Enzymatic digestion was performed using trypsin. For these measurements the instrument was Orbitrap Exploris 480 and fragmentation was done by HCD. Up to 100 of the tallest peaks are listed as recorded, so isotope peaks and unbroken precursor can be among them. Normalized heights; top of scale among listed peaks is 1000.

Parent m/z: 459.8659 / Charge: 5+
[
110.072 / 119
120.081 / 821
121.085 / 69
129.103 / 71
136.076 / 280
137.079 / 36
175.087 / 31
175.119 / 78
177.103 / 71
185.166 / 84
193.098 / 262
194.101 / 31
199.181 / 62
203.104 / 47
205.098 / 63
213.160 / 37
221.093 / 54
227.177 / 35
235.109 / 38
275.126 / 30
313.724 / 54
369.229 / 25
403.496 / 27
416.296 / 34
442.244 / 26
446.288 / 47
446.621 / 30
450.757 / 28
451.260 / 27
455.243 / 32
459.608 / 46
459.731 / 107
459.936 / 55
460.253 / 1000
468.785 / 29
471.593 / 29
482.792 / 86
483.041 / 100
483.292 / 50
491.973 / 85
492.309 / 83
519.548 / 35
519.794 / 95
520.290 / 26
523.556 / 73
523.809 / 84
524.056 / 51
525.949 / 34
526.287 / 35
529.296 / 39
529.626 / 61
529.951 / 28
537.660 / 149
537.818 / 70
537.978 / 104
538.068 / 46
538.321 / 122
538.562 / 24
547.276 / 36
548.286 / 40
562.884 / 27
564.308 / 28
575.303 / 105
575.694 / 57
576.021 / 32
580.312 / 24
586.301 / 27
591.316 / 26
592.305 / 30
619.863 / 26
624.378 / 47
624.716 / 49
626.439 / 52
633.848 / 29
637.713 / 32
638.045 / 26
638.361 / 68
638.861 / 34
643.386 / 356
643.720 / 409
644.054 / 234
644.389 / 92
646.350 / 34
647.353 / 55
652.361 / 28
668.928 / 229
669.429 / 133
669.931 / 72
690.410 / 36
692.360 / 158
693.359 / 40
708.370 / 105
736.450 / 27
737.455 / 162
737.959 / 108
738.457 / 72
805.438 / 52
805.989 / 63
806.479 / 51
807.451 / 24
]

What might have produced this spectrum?
FGYGFIHHPDRLTKPLIKR (99%)

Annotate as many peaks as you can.
Imm-H 110.072
Imm-F 120.081
Imm-F iso1 121.085
Imm-Y 136.076
Imm-Y iso1 137.079
y1 175.119
a2 177.103
int. GY-CO 193.098
int. GY-CO iso1 194.101
int. LI-CO 199.181
b2 205.098
int. GY 221.093
int. LI 227.177
int. HH 275.126
y5^2 313.724
y3 416.296
y11^3 446.288
y11^3 iso1 446.621
int. GFIH 455.243
y12^3 491.973
y12^3 iso1 492.309
y13^3 537.660
y9^2 562.884
y15^3 624.378
y15^3 iso1 624.716
y5 626.439
y16^3 643.386
y16^3 iso1 643.720
y16^3 iso2 644.054
y16^3 iso3 644.389
y11^2 668.928
y11^2 iso1 669.429
y11^2 iso2 669.931
y12^2 737.455
y12^2 iso1 737.959
y12^2 iso2 738.457
y13^2 805.989

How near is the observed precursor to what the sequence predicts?
Using the theoretical m/z of 459.8633, one obtains an error of +5.7 ppm.